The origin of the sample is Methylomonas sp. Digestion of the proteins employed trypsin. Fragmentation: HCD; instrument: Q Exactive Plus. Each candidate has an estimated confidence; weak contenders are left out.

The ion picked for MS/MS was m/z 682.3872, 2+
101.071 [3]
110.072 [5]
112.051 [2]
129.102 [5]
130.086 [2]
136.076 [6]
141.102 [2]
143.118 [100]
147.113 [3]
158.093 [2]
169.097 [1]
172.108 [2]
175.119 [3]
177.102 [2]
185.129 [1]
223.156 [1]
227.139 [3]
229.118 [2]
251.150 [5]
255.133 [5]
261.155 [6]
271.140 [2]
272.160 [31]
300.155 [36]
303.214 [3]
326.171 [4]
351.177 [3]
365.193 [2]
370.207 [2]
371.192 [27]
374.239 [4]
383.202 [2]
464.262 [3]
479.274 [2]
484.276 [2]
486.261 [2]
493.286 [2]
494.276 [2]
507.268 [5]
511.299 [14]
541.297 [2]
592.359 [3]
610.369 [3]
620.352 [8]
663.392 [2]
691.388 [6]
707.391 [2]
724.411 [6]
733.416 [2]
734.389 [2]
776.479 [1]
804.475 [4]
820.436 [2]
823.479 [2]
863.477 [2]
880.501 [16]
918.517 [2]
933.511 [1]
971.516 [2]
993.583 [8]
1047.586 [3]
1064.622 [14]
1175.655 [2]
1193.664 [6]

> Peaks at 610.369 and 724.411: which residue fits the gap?
A difference of 114.042 is observed; it matches asparagine (N), residue mass 114.043.

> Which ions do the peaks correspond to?
y1 +K	147.113
y2 +N	261.155
y3 +L	374.239
y4 +H	511.299
y5 +V	610.369
y6 +N	724.411
y7 +V	823.479
y8 +G	880.501
y9 +L	993.583
y10 +A	1064.622
y11 +E	1193.664
b2 +(+57.02)-IE	300.155
b3 +A	371.192
b4 +L	484.276
b5 +G	541.297
y1-H2O	129.102
y1-NH3	130.086
y4-H2O	493.286
y4-NH3	494.276
y8-NH3	863.477
y10-NH3	1047.586
y11-H2O	1175.655
a1	143.118
a2	272.160
int(AL)	185.129
int(HL-CO)	223.156
int(HL)	251.150
int(GVN)	271.140
int(NVH)	351.177
int(HLN)	365.193
int(GVNV)	370.207
int(NVHL)	464.262
Imm-H	110.072

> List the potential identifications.
(+57.02)-IEALGVNVHLNK (fairly confident)

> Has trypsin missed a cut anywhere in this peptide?
The peptide contains none.